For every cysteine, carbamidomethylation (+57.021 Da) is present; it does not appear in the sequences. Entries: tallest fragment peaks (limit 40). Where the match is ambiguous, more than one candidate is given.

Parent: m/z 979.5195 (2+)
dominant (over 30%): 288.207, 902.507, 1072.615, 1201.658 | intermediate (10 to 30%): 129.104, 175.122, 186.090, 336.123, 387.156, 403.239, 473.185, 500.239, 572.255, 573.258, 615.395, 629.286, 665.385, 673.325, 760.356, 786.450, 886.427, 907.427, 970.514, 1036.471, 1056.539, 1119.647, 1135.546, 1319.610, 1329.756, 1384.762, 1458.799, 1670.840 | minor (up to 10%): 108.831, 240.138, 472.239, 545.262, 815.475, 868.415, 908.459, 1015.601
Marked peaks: y(1) (175.12), y(2) (288.21), y(3) (403.24), y(5) (615.40), y(7) (815.48), y(8) (902.51), y(9) (1015.60), y(10) (1072.62), y(11) (1201.66), y(12) (1329.76), y(12)^2 (665.39), y(13) (1458.80), y(14)^2 (786.45), b(4) (387.16), b(5) (500.24), b(6) (629.29), b(8) (886.43), b(10) (1056.54), b(16) (1670.84), b(8)-H2O (868.42), precursor-H2O^2 (970.51)
Rank 1: AAEDLEKEGISAEVIDLR (prob. 0.99)
Modifications: none
Formula: C83H140N22O32
Cleavages seen: 12 of 17
Protein: Alpha-ketoacid dehydrogenase subunit beta (pdhB, A0A1D2LSI4)
Protein positions: 220-237
Taxon: Brochothrix thermosphacta
Observed mass: 1957.024 Da
Order not fixed by the main ion series: A1-D4, A12-E13, V14-I15

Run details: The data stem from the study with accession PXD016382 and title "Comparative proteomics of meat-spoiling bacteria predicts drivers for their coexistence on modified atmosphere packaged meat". Sample conditions: material: bacterial cells; medium: meat simulation medium; time: exponential growth phase. Protein cleavage by trypsin. The measurements used Q Exactive HF-X as the mass spectrometer and HCD for fragmentation.